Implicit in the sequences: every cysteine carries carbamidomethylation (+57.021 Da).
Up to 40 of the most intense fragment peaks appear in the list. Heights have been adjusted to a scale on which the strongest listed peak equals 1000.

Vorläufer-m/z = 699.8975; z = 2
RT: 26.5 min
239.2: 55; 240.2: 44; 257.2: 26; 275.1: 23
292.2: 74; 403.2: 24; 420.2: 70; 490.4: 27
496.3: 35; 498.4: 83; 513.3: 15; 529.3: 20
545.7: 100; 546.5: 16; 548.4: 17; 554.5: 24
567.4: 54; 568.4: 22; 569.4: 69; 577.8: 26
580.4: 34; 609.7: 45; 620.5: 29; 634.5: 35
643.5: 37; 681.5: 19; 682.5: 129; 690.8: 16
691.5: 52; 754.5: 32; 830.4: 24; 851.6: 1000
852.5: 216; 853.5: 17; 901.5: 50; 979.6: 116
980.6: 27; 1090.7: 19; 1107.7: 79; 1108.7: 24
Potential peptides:
  YQQKPGQAPRLL, very high
Modifications: none
Molecular formula: C63H103N19O17
Mass error: +1.8 ppm
Share of listed intensity explained: 71%
Bonds covered: 7 of 11
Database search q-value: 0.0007
Neutral mass: 1397.780 Da
Order not shown by the fragments: Y1-Q2, G6-Q7, P9-R10
Labelled peaks: [(275.1, "b2-NH3+"), (292.2, "b2+"), (403.2, "b3-NH3+"), (420.2, "b3+"), (490.4, "y9++"), (498.4, "y4+"), (548.4, "b4+"), (554.5, "y10++"), (569.4, "y5+"), (577.8, "b10++"), (754.5, "y7+"), (830.4, "b7+"), (851.6, "y8+"), (852.5, "y8+ isotope"), (901.5, "b8+"), (979.6, "y9+"), (1090.7, "y10-NH3+"), (1107.7, "y10+"), (1108.7, "y10+ isotope")]

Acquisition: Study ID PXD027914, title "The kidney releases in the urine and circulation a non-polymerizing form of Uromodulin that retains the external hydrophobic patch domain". Source organism: Homo sapiens. Sample conditions: method: Orbitrap Fusion Lumos, chymotrypsin digest, CID. Proteolytic enzyme: chymotrypsin. Fragmentation | CID. Fragments were measured at unit resolution, so match them within 0.5 m/z.